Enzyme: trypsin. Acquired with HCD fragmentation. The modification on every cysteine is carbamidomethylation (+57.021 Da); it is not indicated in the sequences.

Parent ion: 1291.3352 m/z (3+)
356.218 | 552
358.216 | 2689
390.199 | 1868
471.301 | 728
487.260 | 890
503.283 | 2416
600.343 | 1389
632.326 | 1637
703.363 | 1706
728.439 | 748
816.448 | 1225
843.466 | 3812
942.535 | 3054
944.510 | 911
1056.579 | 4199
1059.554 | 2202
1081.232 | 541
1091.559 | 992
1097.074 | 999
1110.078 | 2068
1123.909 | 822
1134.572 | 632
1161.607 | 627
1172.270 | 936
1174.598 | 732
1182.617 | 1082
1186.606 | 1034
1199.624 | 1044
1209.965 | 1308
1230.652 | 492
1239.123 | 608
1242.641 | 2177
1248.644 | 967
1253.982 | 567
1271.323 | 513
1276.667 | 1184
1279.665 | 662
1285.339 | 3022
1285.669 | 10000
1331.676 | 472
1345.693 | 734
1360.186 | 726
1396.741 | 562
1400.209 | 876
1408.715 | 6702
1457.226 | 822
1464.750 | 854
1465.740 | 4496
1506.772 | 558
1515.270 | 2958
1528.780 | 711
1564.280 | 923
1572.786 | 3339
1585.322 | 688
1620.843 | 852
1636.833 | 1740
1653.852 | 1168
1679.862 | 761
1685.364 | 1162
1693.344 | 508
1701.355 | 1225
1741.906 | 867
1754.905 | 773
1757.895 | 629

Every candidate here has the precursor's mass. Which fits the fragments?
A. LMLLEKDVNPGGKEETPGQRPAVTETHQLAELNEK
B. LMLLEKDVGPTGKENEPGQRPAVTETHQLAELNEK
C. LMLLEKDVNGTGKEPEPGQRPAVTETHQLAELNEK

A; LMLLEKDVNPGGKEETPGQRPAVTETHQLAELNEK.

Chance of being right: 0.99
Peak labels: 356.218 -> int. LLE, 358.216 -> b3, 390.199 -> y3, 471.301 -> b4, 487.260 -> int. MLLE, 503.283 -> y4, 600.343 -> b5, 632.326 -> y5, 703.363 -> y6, 728.439 -> b6, 816.448 -> y7, 843.466 -> b7, 942.535 -> b8, 944.510 -> y8, 1056.579 -> b9, 1059.554 -> y19²⁺, 1097.074 -> b20²⁺, 1110.078 -> y20²⁺, 1172.270 -> y32³⁺, 1174.598 -> y21²⁺, 1182.617 -> y10, 1209.965 -> y33³⁺, 1230.652 -> b23²⁺, 1239.123 -> y22²⁺, 1285.339 -> precursor-H2O³⁺, 1285.669 -> precursor-NH3³⁺, 1331.676 -> y24²⁺, 1345.693 -> b25²⁺, 1360.186 -> y25²⁺, 1400.209 -> y26-NH3²⁺, 1408.715 -> y26²⁺, 1457.226 -> y27-NH3²⁺, 1464.750 -> b27²⁺, 1465.740 -> y27²⁺, 1515.270 -> y28²⁺, 1528.780 -> b28²⁺, 1564.280 -> y29-NH3²⁺, 1572.786 -> y29²⁺, 1585.322 -> b29²⁺, 1620.843 -> b30²⁺, 1636.833 -> y30²⁺, 1653.852 -> b15, 1679.862 -> y15, 1685.364 -> b31²⁺, 1701.355 -> y31²⁺, 1741.906 -> b32²⁺, 1754.905 -> b16, 1757.895 -> y32²⁺